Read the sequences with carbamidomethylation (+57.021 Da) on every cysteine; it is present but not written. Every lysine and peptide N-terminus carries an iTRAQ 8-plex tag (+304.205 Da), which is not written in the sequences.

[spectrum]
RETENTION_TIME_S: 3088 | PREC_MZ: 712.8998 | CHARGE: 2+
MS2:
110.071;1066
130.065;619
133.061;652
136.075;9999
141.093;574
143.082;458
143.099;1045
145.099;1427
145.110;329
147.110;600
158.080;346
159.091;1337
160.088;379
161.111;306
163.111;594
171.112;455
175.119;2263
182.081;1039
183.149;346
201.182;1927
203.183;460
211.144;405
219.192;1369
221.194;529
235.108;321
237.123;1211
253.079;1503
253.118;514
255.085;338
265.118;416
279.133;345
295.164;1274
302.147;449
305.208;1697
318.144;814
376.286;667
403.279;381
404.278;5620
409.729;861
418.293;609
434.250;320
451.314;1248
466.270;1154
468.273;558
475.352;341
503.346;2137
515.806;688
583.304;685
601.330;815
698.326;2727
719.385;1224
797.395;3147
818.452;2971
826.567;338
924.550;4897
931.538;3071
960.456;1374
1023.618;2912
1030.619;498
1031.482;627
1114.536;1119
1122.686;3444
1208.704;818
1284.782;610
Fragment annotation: 182.081 (y1 +Y); 253.118 (y2 +A); 418.293 (b1 +I); 719.385 (b4 +EGD); 818.452 (b5 +V); 931.538 (b6 +I); 1030.619 (b7 +V); 235.108 (y2-H2O); 136.075 (immonium Y)
Plausible peptides:
1. IEGDVIVAAAY	90%
Modified residues: only the fixed ones
Formula: C58[13C]7H105N14[15N]O20
Precursor mass error: -1.1 ppm
Intensity explained: 24%
Cleavages seen: 7 of 10
Protein: Large ribosomal subunit protein uL18 (C7M84_023450, A0A3R7MQM8)
Position in protein: 69-79
Organism: Penaeus vannamei
Observed mass: 1423.785 Da
Peptide ends: one end was not made by the enzyme
Order not fixed by the main ion series: E2-D4

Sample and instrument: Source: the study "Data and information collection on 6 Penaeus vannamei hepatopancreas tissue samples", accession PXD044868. The analysed material came from Penaeus vannamei. Proteins were cut into peptides with trypsin. Analysis was carried out on Q Exactive HF.